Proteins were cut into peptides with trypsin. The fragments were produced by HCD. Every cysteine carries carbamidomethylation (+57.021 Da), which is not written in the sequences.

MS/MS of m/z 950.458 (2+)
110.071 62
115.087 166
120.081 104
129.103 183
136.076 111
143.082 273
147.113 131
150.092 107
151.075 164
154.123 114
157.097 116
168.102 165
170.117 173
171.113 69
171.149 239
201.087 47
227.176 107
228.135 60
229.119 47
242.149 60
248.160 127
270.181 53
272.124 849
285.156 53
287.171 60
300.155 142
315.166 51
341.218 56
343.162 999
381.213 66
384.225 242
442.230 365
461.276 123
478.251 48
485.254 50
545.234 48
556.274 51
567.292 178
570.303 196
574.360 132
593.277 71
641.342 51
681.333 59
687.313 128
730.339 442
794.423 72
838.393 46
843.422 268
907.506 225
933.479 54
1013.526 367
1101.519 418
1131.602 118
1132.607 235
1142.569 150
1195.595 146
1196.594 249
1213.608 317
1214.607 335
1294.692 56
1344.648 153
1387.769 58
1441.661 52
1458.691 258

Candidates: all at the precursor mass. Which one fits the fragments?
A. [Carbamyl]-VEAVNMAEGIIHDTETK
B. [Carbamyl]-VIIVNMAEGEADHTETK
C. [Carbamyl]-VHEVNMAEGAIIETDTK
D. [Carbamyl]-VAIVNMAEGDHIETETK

[Carbamyl]-VEAVNMAEGIIHDTETK, option A. b and y ions with a match: 17 for A, 5 for B, 4 for C and 4 for D.

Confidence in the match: 0.90
Labelled peaks: 110.071 = H immonium | 115.087 = a1 | 129.103 = y1-H2O | 143.082 = b1 | 147.113 = y1 | 171.113 = internal AV | 201.087 = internal EA | 227.176 = internal II | 248.160 = y2 | 272.124 = b2 | 285.156 = internal AVN | 300.155 = internal EAV | 315.166 = a3 | 343.162 = b3 | 442.230 = b4 | 478.251 = y4 | 556.274 = b5 | 593.277 = y5 | 687.313 = b6 | 730.339 = y6 | 843.422 = y7 | 1013.526 = y9 | 1142.569 = y10 | 1195.595 = y11-H2O | 1213.608 = y11 | 1214.607 = y11 13C | 1344.648 = y12 | 1441.661 = y13-NH3 | 1458.691 = y13